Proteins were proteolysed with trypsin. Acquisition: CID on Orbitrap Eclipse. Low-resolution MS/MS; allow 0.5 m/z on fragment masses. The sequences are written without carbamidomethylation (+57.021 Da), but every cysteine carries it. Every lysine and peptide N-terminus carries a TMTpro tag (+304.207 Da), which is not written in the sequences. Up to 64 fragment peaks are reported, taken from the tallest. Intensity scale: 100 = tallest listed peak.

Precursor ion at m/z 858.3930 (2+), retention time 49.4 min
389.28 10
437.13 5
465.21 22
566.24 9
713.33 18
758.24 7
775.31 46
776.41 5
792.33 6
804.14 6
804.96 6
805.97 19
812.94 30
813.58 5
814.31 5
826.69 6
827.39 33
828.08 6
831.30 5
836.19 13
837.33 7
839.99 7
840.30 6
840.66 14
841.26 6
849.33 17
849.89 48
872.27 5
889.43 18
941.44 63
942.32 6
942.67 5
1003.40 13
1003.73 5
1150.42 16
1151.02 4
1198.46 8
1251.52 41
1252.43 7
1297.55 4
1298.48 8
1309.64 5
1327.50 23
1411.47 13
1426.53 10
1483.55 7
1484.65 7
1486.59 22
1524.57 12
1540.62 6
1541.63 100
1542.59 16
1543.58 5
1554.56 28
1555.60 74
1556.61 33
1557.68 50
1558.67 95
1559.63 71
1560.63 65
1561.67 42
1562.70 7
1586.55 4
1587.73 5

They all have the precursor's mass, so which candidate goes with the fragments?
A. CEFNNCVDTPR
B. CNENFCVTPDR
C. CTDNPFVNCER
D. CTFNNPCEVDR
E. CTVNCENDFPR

CTFNNPCEVDR, option D. For the b and y ions, the match counts are 3 for A, 4 for B, 6 for C, 15 for D and 7 for E.

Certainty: 0.99
Matched peaks:
- y3, 389.28
- y6, 775.31
- y7, 889.43
- y8, 1003.40
- y9, 1150.42
- y10, 1251.52
- b1, 465.21
- b2, 566.24
- b3, 713.33
- b4, 827.39
- b5, 941.44
- b7, 1198.46
- b8, 1327.50
- b9, 1426.53
- b10, 1541.63
- y6-NH3, 758.24
- y7-NH3, 872.27
- b8-H2O, 1309.64
- b10-NH3, 1524.57
- a1, 437.13
- precursor-H2O++, 849.33
- y6 isotope, 776.41
- b5 isotope, 942.32
- y10 isotope, 1252.43
- b10 isotope, 1542.59